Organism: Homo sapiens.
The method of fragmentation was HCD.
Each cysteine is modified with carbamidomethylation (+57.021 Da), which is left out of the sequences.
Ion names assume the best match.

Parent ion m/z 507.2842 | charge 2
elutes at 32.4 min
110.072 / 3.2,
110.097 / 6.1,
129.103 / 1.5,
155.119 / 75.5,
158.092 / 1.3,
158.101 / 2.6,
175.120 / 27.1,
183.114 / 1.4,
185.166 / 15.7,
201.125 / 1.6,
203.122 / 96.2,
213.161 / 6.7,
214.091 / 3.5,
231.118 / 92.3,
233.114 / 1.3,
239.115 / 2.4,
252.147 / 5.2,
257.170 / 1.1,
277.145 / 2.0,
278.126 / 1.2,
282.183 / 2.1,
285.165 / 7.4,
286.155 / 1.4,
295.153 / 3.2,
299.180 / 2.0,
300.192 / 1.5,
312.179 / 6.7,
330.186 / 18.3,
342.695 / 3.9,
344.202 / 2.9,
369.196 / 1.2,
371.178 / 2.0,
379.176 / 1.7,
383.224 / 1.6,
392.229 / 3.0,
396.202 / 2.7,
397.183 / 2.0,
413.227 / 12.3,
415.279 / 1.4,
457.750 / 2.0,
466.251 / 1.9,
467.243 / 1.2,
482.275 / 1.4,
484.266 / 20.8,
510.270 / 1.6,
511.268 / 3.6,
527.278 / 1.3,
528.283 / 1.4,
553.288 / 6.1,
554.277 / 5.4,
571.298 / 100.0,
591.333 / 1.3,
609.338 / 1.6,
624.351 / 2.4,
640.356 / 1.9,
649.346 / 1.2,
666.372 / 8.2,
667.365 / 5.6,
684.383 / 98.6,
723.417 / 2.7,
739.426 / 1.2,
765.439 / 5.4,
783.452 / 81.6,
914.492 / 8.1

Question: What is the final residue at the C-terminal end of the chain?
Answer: R = arginine.

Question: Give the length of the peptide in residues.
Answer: A total of 9 residues.

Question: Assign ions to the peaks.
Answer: y(1) +R 175.120, y(2) +H 312.179, y(3) +T 413.227, y(4) +A 484.266, y(5) +S 571.298, y(5)²⁺ 286.155, y(6) +L 684.383, y(6)²⁺ 342.695, y(7) +V 783.452, y(7)²⁺ 392.229, y(8) +M 914.492, y(8)²⁺ 457.750, b(2) +VM 231.118, b(3) +V 330.186, y(1)-NH3 158.092, y(2)-NH3 295.153, y(3)-NH3 396.202, y(4)-H2O 466.251, y(4)-NH3 467.243, y(5)-H2O 553.288, y(5)-NH3 554.277, y(5)-H2O²⁺ 277.145, y(6)-H2O 666.372, y(7)-H2O 765.439, y(7)-H2O²⁺ 383.224, a(2) 203.122, int LS-H2O 183.114, int VL-CO 185.166, int LS 201.125, int VL 213.161, int TH 239.115, int VLS-H2O 282.183, int VLS 300.192, int MVL 344.202, int SATH 397.183, imm H 110.072

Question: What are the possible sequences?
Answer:
1) VMVLSATHR, 0.99

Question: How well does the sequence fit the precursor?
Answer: m/z calculated: 507.2817. Resulting error: +5.0 ppm.

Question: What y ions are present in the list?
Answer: y1, y2, y3, y4, y5, y6, y7 and y8.

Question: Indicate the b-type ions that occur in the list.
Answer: b2 and b3.